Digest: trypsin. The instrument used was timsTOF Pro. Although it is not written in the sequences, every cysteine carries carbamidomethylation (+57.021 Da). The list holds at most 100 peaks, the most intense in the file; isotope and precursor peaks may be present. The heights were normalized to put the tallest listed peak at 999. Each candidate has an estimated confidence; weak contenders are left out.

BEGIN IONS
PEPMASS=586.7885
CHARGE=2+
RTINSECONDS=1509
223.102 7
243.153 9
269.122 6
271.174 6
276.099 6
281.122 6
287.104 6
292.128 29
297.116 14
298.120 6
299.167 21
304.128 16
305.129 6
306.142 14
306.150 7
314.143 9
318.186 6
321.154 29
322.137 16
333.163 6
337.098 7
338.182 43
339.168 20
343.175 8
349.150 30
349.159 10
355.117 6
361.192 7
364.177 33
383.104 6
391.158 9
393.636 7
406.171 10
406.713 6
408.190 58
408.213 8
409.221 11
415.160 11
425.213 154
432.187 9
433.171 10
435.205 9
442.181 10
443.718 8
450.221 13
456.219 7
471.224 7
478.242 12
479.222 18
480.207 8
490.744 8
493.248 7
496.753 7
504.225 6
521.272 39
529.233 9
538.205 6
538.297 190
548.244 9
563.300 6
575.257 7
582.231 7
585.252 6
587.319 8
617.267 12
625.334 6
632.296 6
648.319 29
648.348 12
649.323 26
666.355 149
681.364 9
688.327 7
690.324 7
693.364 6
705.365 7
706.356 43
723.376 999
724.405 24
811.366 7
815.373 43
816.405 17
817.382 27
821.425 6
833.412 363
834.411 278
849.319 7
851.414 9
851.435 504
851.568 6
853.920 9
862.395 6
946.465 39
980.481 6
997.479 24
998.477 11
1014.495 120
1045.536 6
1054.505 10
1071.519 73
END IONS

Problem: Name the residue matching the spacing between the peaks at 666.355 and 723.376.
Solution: The step is 57.021; glycine (G) has residue mass 57.021 and matches it.

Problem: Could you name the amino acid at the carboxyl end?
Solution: Arginine [R].

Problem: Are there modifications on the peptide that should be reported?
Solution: No modifications to list.

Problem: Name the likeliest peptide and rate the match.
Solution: TGYQGQLSYR
Assignment confidence: 0.99

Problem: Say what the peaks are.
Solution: 292.128 internal YQ; 304.128 b3-H2O; 305.129 b3-H2O isotope; 314.143 internal QGQ; 321.154 y2-NH3; 322.137 b3; 338.182 y2; 349.150 internal GYQ; 406.171 internal GYQG; 408.190 y3-NH3; 425.213 y3; 432.187 b4-H2O; 433.171 b4-NH3; 521.272 y4-NH3; 538.297 y4; 617.267 b6-H2O; 648.348 y5-H2O; 666.355 y5; 705.365 y6-H2O; 706.356 y6-NH3; 723.376 y6; 817.382 b8-H2O; 851.435 y7; 997.479 y8-NH3; 998.477 y8-NH3 isotope; 1014.495 y8; 1071.519 y9

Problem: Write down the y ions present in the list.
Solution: y2, y3, y4, y5, y6, y7, y8 and y9.

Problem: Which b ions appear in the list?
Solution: b3.

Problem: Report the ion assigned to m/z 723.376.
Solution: The ion y6 accounts for m/z 723.376: the last 6 residues (GQLSYR), charge 1+.